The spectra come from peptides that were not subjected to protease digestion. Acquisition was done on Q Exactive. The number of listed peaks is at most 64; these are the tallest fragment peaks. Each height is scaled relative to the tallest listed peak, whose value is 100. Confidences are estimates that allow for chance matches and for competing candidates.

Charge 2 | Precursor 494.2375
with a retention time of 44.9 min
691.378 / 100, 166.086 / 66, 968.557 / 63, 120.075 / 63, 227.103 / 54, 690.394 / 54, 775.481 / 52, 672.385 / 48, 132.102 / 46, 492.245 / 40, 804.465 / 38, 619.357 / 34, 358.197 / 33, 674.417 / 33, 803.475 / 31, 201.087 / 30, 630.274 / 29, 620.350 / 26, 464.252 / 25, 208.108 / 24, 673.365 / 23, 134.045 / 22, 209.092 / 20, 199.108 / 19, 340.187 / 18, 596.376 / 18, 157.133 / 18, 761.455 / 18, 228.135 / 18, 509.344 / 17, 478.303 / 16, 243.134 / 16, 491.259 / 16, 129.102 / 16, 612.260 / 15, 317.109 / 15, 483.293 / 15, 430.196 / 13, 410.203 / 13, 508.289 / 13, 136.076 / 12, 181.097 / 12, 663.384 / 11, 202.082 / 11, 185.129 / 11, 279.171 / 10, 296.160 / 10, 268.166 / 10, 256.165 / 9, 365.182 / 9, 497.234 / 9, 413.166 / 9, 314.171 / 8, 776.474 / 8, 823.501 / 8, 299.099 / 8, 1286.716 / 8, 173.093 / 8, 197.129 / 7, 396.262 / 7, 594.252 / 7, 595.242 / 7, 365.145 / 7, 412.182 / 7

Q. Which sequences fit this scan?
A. EAINSDPEL (0.95)

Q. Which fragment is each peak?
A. 132.10 y1; 173.09 a2; 201.09 b2; 243.13 y2-H2O; 296.16 b3-H2O; 314.17 b3; 340.19 y3-H2O; 358.20 y3; 410.20 b4-H2O; 497.23 b5-H2O; 612.26 b6-H2O; 630.27 b6

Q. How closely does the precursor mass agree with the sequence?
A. Theoretical m/z = 494.2351, thus error = +4.8 ppm.

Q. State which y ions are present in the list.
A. y1 and y3.

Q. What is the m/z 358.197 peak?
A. The peak at m/z 358.197 is y3: the last 3 residues (PEL), charge 1+.

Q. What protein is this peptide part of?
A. Spindle and kinetochore-associated protein 3 (SKA3, Q8IX90), residues 115 to 123.